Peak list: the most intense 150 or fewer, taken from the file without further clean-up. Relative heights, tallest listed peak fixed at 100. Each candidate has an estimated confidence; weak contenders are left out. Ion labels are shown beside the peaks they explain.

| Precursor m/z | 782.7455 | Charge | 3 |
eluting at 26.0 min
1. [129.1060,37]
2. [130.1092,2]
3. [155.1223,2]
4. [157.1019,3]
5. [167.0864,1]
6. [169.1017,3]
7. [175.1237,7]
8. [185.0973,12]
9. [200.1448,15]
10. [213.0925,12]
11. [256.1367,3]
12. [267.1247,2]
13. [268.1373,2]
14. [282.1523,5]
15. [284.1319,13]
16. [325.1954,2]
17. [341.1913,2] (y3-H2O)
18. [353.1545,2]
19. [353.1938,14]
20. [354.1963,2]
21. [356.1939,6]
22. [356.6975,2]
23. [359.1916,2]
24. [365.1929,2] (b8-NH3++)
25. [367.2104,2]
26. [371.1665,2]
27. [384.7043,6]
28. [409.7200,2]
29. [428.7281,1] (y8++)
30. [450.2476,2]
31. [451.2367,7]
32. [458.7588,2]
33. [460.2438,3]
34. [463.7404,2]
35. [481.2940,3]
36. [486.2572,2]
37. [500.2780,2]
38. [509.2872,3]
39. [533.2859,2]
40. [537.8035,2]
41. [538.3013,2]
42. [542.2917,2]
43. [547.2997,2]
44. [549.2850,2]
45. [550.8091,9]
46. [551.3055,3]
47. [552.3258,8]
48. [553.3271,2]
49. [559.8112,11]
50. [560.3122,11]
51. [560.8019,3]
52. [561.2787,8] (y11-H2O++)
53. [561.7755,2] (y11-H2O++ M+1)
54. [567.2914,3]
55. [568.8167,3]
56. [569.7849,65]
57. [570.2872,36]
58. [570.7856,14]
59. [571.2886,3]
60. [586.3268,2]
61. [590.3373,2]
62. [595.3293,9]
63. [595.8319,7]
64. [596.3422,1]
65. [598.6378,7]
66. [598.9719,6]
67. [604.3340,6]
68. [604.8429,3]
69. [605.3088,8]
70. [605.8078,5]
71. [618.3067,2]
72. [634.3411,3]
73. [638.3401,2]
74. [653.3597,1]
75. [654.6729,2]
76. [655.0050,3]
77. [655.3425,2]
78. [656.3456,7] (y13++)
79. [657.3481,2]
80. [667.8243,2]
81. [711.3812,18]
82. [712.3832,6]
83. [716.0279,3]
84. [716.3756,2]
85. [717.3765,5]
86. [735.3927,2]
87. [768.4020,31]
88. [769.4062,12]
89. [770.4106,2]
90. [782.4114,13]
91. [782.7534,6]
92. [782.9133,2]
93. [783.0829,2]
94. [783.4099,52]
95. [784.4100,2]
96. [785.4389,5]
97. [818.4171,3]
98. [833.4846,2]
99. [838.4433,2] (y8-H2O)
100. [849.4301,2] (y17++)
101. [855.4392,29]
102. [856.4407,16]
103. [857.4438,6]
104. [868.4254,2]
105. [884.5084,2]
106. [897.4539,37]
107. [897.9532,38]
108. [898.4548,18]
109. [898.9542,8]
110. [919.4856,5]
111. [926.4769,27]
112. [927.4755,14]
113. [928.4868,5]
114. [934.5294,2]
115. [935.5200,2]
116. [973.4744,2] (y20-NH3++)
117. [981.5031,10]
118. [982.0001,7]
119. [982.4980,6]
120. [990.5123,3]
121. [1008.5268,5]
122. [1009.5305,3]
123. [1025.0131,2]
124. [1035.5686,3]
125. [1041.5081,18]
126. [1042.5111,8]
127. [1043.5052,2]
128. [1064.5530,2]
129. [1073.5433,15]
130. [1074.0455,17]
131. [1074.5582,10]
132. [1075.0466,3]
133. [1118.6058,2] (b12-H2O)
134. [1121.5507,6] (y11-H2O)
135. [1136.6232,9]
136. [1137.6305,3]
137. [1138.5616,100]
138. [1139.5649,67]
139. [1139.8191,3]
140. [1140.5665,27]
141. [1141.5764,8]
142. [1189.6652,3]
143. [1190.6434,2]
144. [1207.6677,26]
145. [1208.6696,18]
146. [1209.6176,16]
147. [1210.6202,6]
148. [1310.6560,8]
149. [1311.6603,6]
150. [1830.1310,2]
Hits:
1. AKPSPAPPSTTTAPDASGPQKRSP (60%)

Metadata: Derived from Homo sapiens. Acquired with HCD fragmentation.